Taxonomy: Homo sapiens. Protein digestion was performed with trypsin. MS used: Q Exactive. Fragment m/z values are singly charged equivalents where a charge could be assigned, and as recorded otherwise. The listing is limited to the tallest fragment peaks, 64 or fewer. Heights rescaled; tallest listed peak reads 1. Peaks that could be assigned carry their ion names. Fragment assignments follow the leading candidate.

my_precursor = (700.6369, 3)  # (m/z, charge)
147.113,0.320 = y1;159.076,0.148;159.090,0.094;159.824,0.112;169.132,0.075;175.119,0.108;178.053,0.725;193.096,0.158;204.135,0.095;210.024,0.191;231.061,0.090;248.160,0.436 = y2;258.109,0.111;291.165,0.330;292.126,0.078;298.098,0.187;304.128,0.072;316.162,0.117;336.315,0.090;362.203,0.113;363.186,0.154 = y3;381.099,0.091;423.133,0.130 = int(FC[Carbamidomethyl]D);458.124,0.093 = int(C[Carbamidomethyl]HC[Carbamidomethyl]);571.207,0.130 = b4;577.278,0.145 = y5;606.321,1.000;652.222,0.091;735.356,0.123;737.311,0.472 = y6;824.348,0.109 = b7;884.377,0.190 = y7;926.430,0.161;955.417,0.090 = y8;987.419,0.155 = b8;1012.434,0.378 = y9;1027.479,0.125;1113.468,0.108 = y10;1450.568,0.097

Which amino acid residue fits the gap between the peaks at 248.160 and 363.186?
The two peaks differ by 115.026; this matches aspartate (D), residue mass 115.027.

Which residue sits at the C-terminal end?
Lysine (K)

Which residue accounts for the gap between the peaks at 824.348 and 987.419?
The two peaks differ by 163.071; this matches tyrosine (Y), residue mass 163.063.

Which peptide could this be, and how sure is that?
LC[Carbamidomethyl]HC[Carbamidomethyl]PVGYTGAFC[Carbamidomethyl]DVDTK
Match confidence: 99%

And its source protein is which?
Coagulation factor XII (F12, P00748), residues 197 to 214.